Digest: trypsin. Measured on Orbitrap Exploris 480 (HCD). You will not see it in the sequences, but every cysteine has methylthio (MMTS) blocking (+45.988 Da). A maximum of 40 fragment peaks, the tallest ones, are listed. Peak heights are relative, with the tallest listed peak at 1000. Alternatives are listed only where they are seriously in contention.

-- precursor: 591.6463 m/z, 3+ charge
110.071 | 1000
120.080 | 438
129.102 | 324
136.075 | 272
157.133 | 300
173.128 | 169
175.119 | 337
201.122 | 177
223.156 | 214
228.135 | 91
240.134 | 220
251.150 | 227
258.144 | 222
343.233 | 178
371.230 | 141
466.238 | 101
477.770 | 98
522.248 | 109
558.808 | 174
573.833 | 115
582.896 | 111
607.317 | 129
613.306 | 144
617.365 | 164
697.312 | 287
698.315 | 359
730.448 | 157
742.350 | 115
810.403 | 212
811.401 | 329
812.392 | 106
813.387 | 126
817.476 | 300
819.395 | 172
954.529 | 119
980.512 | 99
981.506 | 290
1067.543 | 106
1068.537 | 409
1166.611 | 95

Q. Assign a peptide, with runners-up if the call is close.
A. {"HLEINPDHSIVETLR": 0.99}

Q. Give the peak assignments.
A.
110.071 → H immonium
175.119 → y1
223.156 → a2
251.150 → b2
477.770 → y8^2
522.248 → b9^2
607.317 → b5
617.365 → y5
730.448 → y6
817.476 → y7
819.395 → b7
954.529 → y8
1166.611 → y10
Probable co-eluting peptide: ISGLIYEETR (2+), giving b2 201.122, b3 258.144, b4 371.230, y5 697.312, y6 810.403